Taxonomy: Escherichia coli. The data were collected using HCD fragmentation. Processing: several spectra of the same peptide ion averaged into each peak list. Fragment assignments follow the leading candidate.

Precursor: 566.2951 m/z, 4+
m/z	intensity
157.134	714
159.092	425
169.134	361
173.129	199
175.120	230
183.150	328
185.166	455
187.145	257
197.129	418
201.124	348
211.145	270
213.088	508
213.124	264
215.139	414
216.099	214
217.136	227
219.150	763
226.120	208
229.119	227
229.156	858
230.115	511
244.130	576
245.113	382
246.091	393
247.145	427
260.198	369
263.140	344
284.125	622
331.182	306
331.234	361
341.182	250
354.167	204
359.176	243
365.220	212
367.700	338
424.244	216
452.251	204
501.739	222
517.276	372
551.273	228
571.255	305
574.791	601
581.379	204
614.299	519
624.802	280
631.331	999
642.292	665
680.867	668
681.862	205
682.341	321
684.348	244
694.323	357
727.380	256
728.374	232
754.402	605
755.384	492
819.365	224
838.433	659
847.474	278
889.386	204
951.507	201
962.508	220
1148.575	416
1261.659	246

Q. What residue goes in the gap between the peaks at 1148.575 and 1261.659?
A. They sit 113.084 apart, and that matches leucine or isoleucine (L/I) (residue mass 113.084).

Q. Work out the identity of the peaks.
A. b3 at 246.091; y2 at 260.198; int. PDA at 284.125; a4 at 331.182; y3 at 331.234; b4 at 359.176; y7²⁺ at 424.244; y9²⁺ at 517.276; b6 at 571.255; y10²⁺ at 574.791; y5 at 581.379; a7 at 614.299; y11²⁺ at 631.331; b7 at 642.292; y12²⁺ at 680.867; a8 at 727.380; a8 M+1 at 728.374; y13²⁺ at 754.402; b8 at 755.384; y7 at 847.474; y8 at 962.508; y10 at 1148.575; y11 at 1261.659

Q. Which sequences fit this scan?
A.
#1 MGGLPDALFVIDADHEHIAIK: 99%